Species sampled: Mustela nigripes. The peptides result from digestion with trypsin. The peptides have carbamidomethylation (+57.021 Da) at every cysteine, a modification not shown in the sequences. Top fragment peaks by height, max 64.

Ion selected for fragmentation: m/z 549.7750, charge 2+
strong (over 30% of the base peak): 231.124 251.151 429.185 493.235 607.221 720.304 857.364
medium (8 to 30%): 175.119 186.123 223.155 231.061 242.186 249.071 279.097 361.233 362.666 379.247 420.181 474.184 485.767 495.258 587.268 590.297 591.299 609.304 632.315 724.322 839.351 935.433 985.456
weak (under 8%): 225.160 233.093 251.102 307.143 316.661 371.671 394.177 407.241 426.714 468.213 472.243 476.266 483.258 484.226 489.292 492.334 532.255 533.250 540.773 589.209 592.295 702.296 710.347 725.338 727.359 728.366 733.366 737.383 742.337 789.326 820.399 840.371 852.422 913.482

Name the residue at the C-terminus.
Aspartate, symbol D.

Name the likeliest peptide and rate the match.
#1 IKHLKDDDD [99%]

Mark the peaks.
internal HL-CO at 223.155, b2-NH3 at 225.160, y2-H2O at 231.061, b2 at 242.186, y2 at 249.071, internal HL at 251.151, b3-H2O at 361.233, b3 at 379.247, y7-H2O(2+) at 420.181, y7(2+) at 429.185, internal LKDD at 472.243, internal KDDD at 474.184, b8(2+) at 483.258, y8-H2O(2+) at 484.226, b4 at 492.334, y8(2+) at 493.235, precursor-H2O(2+) at 540.773, y5-H2O at 589.209, y5 at 607.221, y6-H2O at 702.296, y6 at 720.304, y7-H2O at 839.351, y7 at 857.364, y8 at 985.456

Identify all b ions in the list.
b2, b3, b4 and b8.